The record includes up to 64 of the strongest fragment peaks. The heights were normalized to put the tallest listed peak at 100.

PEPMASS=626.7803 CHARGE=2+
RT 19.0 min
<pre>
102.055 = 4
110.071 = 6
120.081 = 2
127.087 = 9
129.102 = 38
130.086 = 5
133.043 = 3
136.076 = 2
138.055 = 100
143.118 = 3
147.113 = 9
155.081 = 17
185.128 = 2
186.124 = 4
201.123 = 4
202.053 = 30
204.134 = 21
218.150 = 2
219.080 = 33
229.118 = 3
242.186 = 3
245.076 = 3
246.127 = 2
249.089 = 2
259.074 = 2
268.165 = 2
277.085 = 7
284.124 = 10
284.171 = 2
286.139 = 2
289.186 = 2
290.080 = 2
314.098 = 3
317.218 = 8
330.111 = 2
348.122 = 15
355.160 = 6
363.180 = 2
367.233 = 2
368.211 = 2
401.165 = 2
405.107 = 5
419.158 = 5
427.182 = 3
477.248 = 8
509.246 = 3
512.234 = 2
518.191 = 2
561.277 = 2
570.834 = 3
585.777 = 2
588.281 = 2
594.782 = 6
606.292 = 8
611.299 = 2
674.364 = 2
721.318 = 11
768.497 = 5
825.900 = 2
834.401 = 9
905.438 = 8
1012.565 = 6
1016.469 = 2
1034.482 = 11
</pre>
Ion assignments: y1 +K 147.113; y2 +G 204.134; y3 +I 317.218; y4 +C(cam) 477.248; y5 +E 606.292; y6 +D 721.318; y7 +L 834.401; y8 +A 905.438; y9 +E 1034.482; b2 +AM(ox) 219.080; b3 +E 348.122; b4 +A 419.158; y1-H2O 129.102; y1-NH3 130.086; y2-H2O 186.124; y5-H2O 588.281; y9-H2O 1016.469; b2-CH4SO 155.081; b3-CH4SO 284.124; b3-H2O 330.111; b4-CH4SO 355.160; prec-CH4SO++ 594.782; internal-DEC(cam) 405.107; internal-LDEC(cam) 518.191; imm E 102.055; imm C(cam) 133.043
Plausible peptides:
#1 AM(ox)EALDEC(cam)IGK (99%)
Precursor error: -1.2 ppm | Matched intensity: 52% | Cleavages seen: 9 of 10 | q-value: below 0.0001 | Protein: 2,3-bisphosphoglycerate-independent phosphoglycerate mutase (gpmI, B6EHF5) | Residues: 421-431 | Precursor neutral mass: 1251.546 Da | Stretches of unproven order: A1-M2

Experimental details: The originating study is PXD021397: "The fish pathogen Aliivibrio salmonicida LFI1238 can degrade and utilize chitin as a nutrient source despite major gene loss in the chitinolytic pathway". Sample: Aliivibrio salmonicida LFI1238. Sample conditions: strain: LFI1238; medium: minimal medium with 1% beta-chitin as sole carbon source; time: mid-exponential phase. Protein cleavage by trypsin. Note that the data were acquired on Q Exactive with HCD fragmentation.